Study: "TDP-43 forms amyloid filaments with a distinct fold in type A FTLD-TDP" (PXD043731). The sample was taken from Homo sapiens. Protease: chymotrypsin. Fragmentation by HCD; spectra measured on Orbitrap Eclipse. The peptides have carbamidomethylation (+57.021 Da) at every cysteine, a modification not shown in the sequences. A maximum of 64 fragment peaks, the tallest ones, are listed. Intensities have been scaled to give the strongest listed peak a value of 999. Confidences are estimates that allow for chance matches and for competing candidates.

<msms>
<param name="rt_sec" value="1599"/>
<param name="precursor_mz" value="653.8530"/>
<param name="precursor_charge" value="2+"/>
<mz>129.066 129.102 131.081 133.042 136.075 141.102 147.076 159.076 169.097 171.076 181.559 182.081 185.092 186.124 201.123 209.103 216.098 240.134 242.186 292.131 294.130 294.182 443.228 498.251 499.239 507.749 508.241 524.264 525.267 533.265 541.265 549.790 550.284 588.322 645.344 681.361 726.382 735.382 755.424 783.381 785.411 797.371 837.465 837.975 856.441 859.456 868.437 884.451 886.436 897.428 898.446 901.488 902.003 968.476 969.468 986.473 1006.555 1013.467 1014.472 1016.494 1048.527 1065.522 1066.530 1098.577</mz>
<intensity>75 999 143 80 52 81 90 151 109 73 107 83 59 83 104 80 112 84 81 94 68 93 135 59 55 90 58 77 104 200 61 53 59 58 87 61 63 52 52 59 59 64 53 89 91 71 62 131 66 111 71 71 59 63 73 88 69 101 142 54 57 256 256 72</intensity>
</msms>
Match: KLPASEGVGKGTY (0.99)
Calculated mass: 1305.6929 Da; Mass error: -1.1 ppm; Share of listed intensity explained: 23%; Cleavages seen: 6 of 12; From protein: WD repeat-containing protein 7 (WDR7, Q9Y4E6); Protein positions: 868-880; Taxon: Homo sapiens; Precursor neutral mass: 1305.691 Da
Annotation: imm. Y at 136.075, y1 at 182.081, b2 at 242.186, y5-NH3 at 508.241, y11-H2O^2 at 524.264, y5 at 525.267, y11^2 at 533.265, precursor-NH3^2 at 645.344, y7 at 681.361, y9 at 897.428, y10 at 968.476, y11 at 1065.522, y11 M+1 at 1066.530